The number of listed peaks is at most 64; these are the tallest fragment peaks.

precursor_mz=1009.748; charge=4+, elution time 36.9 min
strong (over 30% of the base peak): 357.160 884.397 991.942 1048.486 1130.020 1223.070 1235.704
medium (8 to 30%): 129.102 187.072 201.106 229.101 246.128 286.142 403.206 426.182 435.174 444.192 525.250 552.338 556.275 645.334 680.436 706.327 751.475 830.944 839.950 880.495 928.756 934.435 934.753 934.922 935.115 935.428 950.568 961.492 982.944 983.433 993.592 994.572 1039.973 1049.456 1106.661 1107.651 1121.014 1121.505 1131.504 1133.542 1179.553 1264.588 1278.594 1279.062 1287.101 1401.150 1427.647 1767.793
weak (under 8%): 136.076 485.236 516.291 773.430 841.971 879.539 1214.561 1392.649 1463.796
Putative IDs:
1. DAVAQAKPVLLEPMQSVYINTPQDYMGDGMKEINNR [0.99]
Molecular formula: C174H279N47O57S3
Intensity explained: 77%
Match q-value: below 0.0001
Protein: Elongation factor 2 (fusA, Q6LXI2)
Position in protein: 619-654
Taxon: Methanococcus maripaludis
Precursor neutral mass: 4034.963 Da
Order taken from the database: D1-A2, A4-Q5, K7-V9, P13-M14, P22-D24, G27-D28, G29-M30, N34-R36
Fragment assignments: 1130.020 y19++; 1235.704 b12; 884.397 y15++; 991.942 y17++; 357.160 internal PMQ; 1048.486 y18++; 1223.070 y21++; 935.428 y16++ iso1; 961.492 y8; 1106.661 b11; 1401.150 y24++; 1121.505 y19-NH3++; 934.922 y16++; 934.435 y24+++; 1179.553 y20++; 286.142 b3; 556.275 b6; 880.495 b9; 983.433 y17-NH3++; 1133.542 y10; 444.192 internal PMQS; 229.101 internal PM; 1278.594 y22-NH3++; 1427.647 y12; 201.106 internal PM-CO; 1287.101 y22++; 1121.014 y19-H2O++; 1767.793 y15; 830.944 b16-H2O++; 839.950 b16++; 187.072 b2; 645.334 y5; 706.327 internal PMQSVY; 1039.973 y18-NH3++; 982.944 y17-H2O++; 1264.588 y11; 403.206 y3; 773.430 y6; 136.076 imm(Y); 516.291 y4; 485.236 b5; 1214.561 y21-NH3++; 1463.796 b14

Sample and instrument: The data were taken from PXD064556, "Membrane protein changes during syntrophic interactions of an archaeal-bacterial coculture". The study covers Nitratidesulfovibrio vulgaris str. Hildenborough and Methanococcus maripaludis S2. Sample conditions: treatment: monoculture; material: whole cells; medium: CCMA medium, anaerobic, 37 °C; time: stationary phase. The enzyme used for digestion was trypsin. The fragmentation method was HCD, and the measurements were made on Orbitrap Exploris 480.